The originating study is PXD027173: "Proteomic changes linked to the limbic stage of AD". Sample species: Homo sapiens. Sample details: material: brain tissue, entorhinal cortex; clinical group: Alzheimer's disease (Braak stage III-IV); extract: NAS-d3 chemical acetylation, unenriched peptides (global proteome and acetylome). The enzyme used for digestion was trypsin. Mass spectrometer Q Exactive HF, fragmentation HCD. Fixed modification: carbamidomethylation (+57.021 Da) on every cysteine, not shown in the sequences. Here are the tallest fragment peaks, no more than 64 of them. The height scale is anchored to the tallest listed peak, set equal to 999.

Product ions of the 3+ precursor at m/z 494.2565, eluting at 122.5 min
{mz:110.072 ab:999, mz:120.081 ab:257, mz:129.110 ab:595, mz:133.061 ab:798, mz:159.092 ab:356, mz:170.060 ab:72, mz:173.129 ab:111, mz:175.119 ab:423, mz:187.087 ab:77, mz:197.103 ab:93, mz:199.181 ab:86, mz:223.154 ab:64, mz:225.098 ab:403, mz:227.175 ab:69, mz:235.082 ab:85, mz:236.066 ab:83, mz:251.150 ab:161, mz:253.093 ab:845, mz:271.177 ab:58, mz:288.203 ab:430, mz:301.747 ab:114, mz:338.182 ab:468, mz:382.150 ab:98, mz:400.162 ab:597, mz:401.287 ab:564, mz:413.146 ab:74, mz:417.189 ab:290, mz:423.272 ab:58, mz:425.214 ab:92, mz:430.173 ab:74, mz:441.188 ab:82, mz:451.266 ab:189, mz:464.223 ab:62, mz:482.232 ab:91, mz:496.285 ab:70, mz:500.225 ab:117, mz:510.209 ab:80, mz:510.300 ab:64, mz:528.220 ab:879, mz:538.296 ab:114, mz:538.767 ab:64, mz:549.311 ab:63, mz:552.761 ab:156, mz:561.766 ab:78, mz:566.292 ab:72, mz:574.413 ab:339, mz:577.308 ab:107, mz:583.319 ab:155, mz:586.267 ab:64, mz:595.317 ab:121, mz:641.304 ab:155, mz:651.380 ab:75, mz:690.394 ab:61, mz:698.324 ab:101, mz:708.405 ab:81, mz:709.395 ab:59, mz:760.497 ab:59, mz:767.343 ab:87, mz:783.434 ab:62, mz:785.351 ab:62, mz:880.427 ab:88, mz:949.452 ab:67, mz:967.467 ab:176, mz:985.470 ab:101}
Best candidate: DHFQLGSLSHLLN (99%)
Cleavages seen: 10 of 12
Taxon: Homo sapiens
Precursor neutral mass: 1479.748 Da
Annotated peaks: 110.07 [Imm-H]; 120.08 [Imm-F]; 133.06 [y1]; 199.18 [int. LL-CO]; 223.15 [int. HL-CO]; 225.10 [a2]; 227.18 [int. LL]; 235.08 [b2-H2O]; 251.15 [int. HL]; 253.09 [b2]; 338.18 [int. LSH]; 382.15 [b3-H2O]; 400.16 [b3]; 425.21 [int. SLSH]; 451.27 [int. LSHL]; 496.29 [y4]; 500.23 [a4]; 510.21 [b4-H2O]; 528.22 [b4]; 552.76 [b10-H2O++]; 561.77 [b10++]; 566.29 [y5-NH3]; 583.32 [y5]; 641.30 [b5]; 698.32 [b6]; 767.34 [b7-H2O]; 783.43 [y7]; 785.35 [b7]; 880.43 [b8-H2O]; 967.47 [b9-H2O]; 985.47 [b9]